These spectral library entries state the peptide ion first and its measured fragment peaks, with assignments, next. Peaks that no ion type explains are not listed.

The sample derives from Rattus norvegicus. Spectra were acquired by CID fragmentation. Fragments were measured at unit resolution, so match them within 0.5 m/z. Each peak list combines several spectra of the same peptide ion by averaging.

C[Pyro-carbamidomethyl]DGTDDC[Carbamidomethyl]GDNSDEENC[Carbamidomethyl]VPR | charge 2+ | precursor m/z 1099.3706
1) (371.30 26%) y3
2) (531.30 31%) y4
3) (645.30 89%) y5
4) (646.30 24%) y5 iso1
5) (774.40 61%) y6
6) (775.40 18%) y6 iso1
7) (776.50 35%) y13^2
8) (807.10 22%) b7
9) (834.00 27%) y14^2
10) (891.40 23%) y15^2
11) (903.40 34%) y7
12) (904.40 13%) y7 iso1
13) (961.20 17%) b9-H2O
14) (970.40 16%) y17^2
15) (979.10 18%) b9
16) (1018.40 38%) y8
17) (1019.40 16%) y8 iso1
18) (1075.30 15%) b10-H2O
19) (1180.20 40%) b11
20) (1181.30 16%) b11 iso1
21) (1219.40 31%) y10
22) (1220.40 16%) y10 iso1
23) (1295.10 14%) b12
24) (1391.40 39%) y12
25) (1392.50 20%) y12 iso1
26) (1406.20 16%) b13-H2O
27) (1407.20 16%) b13-NH3
28) (1424.20 33%) b13
29) (1425.30 17%) b13 iso1
30) (1535.30 23%) b14-H2O
31) (1553.10 42%) b14
32) (1554.20 23%) b14 iso1
33) (1649.30 14%) b15-H2O
34) (1667.30 31%) b15
35) (1668.30 18%) b15 iso1
36) (1809.30 15%) b16-H2O
37) (1827.40 60%) b16
38) (1828.40 39%) b16 iso1
39) (1909.40 55%) b17-NH3
40) (1910.40 25%) b17-NH3 iso1
41) (1926.30 100%) b17
42) (1927.30 79%) b17 iso1
P(correct): 0.99

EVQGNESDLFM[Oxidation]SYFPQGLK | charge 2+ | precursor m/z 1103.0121
1) (396.20 5%) b4-H2O
2) (542.40 100%) y5
3) (543.40 22%) y5 iso1
4) (639.30 19%) b6-H2O
5) (671.50 5%) y6-H2O
6) (689.50 59%) y6
7) (690.50 17%) y6 iso1
8) (841.20 11%) b8-H2O
9) (852.50 13%) y7
10) (853.40 5%) y7 iso1
11) (859.30 5%) b8
12) (925.20 8%) y16^2
13) (939.50 38%) y8
14) (940.50 16%) y8 iso1
15) (954.30 15%) b9-H2O
16) (972.40 8%) b9
17) (973.50 5%) b9 iso1
18) (979.90 5%) y17-H2O^2
19) (989.20 36%) y17^2
20) (1086.50 37%) y9
21) (1087.50 21%) y9 iso1
22) (1233.50 40%) y10
23) (1234.60 24%) y10 iso1
24) (1248.30 12%) b11-H2O
25) (1249.40 9%) b11-H2O iso1
26) (1266.50 10%) b11
27) (1346.50 14%) y11
28) (1347.60 11%) y11 iso1
29) (1461.70 12%) y12
30) (1462.50 11%) y12 iso1
31) (1516.50 17%) b13
32) (1517.40 15%) b13 iso1
33) (1548.70 20%) y13
34) (1549.70 18%) y13 iso1
35) (1645.50 28%) b14-H2O
36) (1663.50 48%) b14
37) (1664.60 32%) b14 iso1
38) (1677.70 7%) y14
39) (1678.70 6%) y14 iso1
40) (1848.80 7%) y16
41) (1849.70 7%) y16 iso1
42) (1888.60 5%) b16
P(correct): 0.99

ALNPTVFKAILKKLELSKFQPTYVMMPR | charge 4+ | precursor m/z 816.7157
1) (534.30 15%) y4
2) (633.40 16%) y5
3) (656.80 23%) y16^3
4) (742.70 79%) y12^2
5) (757.80 31%) b20^3
6) (769.60 11%) b14^2
7) (796.40 19%) y6
8) (797.40 9%) y6 iso1
9) (798.60 21%) y20^3
10) (799.40 31%) y13^2
11) (890.60 29%) b16^2
12) (920.70 46%) y15^2
13) (984.60 32%) y16^2
14) (989.10 21%) b18-H2O^2
15) (994.40 58%) y8
16) (995.50 24%) y8 iso1
17) (1027.60 100%) y26^3 or a10
18) (1122.60 8%) y9
19) (1269.50 12%) y10
P(correct): 0.99

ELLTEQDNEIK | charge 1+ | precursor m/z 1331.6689
1) (618.40 3%) y5
2) (746.40 5%) y6
3) (747.50 1%) y6 iso1
4) (875.50 2%) y7
5) (976.50 5%) y8
6) (977.60 2%) y8 iso1
7) (1054.50 15%) b9-H2O
8) (1055.50 8%) b9-H2O iso1
9) (1089.60 4%) y9
10) (1090.60 2%) y9 iso1
11) (1167.50 3%) b10-H2O
12) (1168.50 2%) b10-H2O iso1
13) (1313.70 100%) parent-H2O
P(correct): 0.99